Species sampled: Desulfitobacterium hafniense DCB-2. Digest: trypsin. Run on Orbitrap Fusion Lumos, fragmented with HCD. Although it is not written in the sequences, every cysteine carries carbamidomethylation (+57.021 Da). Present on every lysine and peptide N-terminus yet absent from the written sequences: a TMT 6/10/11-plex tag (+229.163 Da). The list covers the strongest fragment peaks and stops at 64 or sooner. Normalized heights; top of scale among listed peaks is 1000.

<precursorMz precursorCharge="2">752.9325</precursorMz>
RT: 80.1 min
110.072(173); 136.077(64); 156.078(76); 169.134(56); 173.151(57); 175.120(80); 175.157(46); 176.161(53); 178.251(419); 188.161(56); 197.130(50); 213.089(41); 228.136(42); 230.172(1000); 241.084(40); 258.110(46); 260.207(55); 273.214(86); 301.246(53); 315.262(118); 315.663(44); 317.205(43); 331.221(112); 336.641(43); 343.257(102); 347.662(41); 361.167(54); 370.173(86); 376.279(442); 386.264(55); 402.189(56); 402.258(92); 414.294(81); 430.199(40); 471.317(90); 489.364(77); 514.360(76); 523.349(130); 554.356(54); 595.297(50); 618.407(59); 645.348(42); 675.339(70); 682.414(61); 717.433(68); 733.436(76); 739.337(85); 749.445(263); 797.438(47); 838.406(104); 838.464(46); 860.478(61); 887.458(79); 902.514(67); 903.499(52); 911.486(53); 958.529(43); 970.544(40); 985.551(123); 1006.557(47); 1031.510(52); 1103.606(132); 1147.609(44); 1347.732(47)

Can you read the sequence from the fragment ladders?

Precursor record: m/z 752.9325 | charge 2+ | neutral mass 1503.850 Da.

The y-ion series, read from the C-terminus, with a start of 19.018 (water plus a proton):
y1 376.279: +357.261 = K(+229.16)
y2 489.364: +113.085 = L/I
y3 618.407: +129.043 = E
y4 733.436: +115.029 = D
y6 1006.557: +273.121 = possibly C(+57.02) + L/I, or S + W (order not shown)
y7 1103.606: +97.049 = P
Mass difference, last y ion to MH+: 401.25 = possibly A + T, after taking off the terminal +229.16 (order not shown)

b series from the N-terminal end, starting value H+ (1.007):
b1 331.221: +330.214 = T with the terminal +229.16
b2 402.258: +71.037 = A
b ion 887.458: +485.200 = an open gap
Interval from the last b ion to the full peptide (MH+ less H2O): 599.39 = an open gap

Putting the steps together: TAP<gap 273.121>DELK. This is not a full sequence. Leu and Ile weigh the same, so both are written L.

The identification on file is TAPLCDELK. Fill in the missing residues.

273.121: LC[Carbamidomethyl], 273.115 by calculation
The peptide's calculated mass is 1503.837 Da.

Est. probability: 0.99
Fragment ions:
* 376.279 = y1
* 489.364 = y2
* 618.407 = y3
* 733.436 = y4
* 1006.557 = y6
* 1103.606 = y7
* 331.221 = b1
* 402.258 = b2
* 887.458 = b6
* 471.317 = a3
* 230.172 = tag ion